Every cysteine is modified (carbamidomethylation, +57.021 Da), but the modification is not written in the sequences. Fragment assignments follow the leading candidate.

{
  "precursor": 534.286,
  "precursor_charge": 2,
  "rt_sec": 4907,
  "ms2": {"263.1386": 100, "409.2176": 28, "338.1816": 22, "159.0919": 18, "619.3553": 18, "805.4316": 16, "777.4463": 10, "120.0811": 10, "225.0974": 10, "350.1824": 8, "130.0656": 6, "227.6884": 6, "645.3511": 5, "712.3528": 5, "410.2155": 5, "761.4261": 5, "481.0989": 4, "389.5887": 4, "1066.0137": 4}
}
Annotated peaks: 263.14 y2, 409.22 b4, 338.18 b3, 159.09 imm W, 619.36 b6, 805.43 b7, 120.08 imm F, 225.10 b2
Best candidate: SHLAPLWPF 0.99
Backbone bonds with an ion: 5 of 8
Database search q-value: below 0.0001
From protein: Neuroplastin (NPTN, Q9Y639)
Protein positions: 335-343
Precursor neutral mass: 1066.557 Da
Specificity: one end was not made by the enzyme

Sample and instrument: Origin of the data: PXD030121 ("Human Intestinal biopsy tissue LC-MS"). The biological source of the sample is Homo sapiens. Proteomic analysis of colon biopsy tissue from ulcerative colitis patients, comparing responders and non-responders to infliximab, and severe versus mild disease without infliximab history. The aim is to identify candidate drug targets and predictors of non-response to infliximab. Biopsy ground in liquid nitrogen, TCA/acetone precipitation, urea solubilisation, reduction/alkylation, trypsin digestion; EASY-nLC 1200 nanoflow LC, Orbitrap Exploris 480, label-free. Sample conditions: material: colon biopsy tissue; clinical group: severe ulcerative colitis; treatment: none (no infliximab history). Digestion of the proteins employed trypsin. The spectra come from Orbitrap Exploris 480, and fragmentation was by HCD.